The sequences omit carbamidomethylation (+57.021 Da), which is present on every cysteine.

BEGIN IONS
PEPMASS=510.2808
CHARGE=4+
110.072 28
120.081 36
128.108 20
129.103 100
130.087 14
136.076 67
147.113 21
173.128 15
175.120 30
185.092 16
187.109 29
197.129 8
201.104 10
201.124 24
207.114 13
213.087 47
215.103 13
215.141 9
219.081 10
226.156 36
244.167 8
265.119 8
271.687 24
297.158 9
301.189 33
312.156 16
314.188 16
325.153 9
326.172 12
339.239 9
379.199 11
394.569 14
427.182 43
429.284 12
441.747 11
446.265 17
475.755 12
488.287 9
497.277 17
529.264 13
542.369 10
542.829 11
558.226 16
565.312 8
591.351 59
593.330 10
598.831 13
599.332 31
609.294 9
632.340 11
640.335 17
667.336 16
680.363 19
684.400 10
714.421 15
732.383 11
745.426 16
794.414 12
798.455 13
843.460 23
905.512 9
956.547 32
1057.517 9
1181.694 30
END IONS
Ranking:
  MPDVDISVPKIEGDLKGPK | 0.99
Mods: none | Error: +6.1 ppm | Matched intensity: 47% | Bond coverage: 14 of 18 | From protein: Neuroblast differentiation-associated protein AHNAK (AHNAK, Q09666) | Protein's organism: Homo sapiens | Order not fixed by the main ion series: M1-P2, D3-V4, S7-V8, G13-D14
Matched peaks: 129.103: y1-18 | 130.087: y1-17 | 147.113: y1 | 201.104: a2 | 226.156: y2-18 | 244.167: y2 | 271.687: y5(2+) | 301.189: y3 | 312.156: int. PDV | 339.239: int. PKI | 394.569: y11(3+) | 427.182: int. PDVD | 429.284: y4 | 542.369: y5 | 542.829: y10(2+) | 558.226: b5 | 591.351: y11(2+) | 640.335: int. PKIEGD | 684.400: y13(2+) | 714.421: y7 | 798.455: y15(2+) | 843.460: y8 | 905.512: y17(2+) | 956.547: y9 | 1181.694: y11

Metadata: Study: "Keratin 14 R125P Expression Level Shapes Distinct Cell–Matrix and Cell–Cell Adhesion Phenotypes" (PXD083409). The sample analysed here came from Homo sapiens. Experimental condition: material: integrin adhesion complexes from keratinocytes; time: 72 h culture; extract: DTBP-crosslinked integrin adhesion complex isolation, in-gel trypsin digestion. enzyme=trypsin. Data were collected on Q Exactive HF.